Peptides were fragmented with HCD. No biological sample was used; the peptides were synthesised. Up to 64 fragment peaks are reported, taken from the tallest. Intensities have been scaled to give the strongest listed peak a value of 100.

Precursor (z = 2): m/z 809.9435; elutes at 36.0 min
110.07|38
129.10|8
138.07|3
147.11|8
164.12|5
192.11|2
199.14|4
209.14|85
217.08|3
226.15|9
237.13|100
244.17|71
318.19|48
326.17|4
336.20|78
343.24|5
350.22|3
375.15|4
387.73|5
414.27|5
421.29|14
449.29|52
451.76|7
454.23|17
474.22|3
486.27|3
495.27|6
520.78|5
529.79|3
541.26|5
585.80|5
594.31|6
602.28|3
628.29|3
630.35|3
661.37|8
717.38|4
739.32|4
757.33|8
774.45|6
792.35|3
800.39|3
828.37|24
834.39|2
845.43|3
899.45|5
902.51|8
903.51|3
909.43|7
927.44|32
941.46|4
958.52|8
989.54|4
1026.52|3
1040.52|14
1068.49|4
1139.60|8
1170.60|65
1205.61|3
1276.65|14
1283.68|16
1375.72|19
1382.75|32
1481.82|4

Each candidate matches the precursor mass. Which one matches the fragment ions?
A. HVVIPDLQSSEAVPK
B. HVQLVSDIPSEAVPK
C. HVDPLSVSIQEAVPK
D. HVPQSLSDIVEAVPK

The answer is HVVIPDLQSSEAVPK, option A. The b and y ion matches total 26 for A, 13 for B, 10 for C and 10 for D.

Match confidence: 99%
Peak annotations:
y(1) 147.11
y(2) 244.17
y(3) 343.24
y(4) 414.27
y(6) 630.35
y(7) 717.38
y(8) 845.43
y(9) 958.52
y(11) 1170.60
y(11)^2 585.80
y(12) 1283.68
y(13) 1382.75
y(14) 1481.82
b(2) 237.13
b(3) 336.20
b(4) 449.29
b(6) 661.37
b(7) 774.45
b(7)^2 387.73
b(8) 902.51
b(8)^2 451.76
b(9) 989.54
b(9)^2 495.27
b(11) 1205.61
b(12) 1276.65
b(13) 1375.72
y(1)-H2O 129.10
y(2)-H2O 226.15
b(3)-H2O 318.19
b(9)-H2O^2 486.27
b(10)-H2O^2 529.79
b(11)-H2O^2 594.31
a(2) 209.14
a(4) 421.29
VV internal 199.14
SE internal 217.08
IPD internal 326.17
SSEA internal 375.15
PDLQ internal 454.23
PDLQS internal 541.26
imm(H) 110.07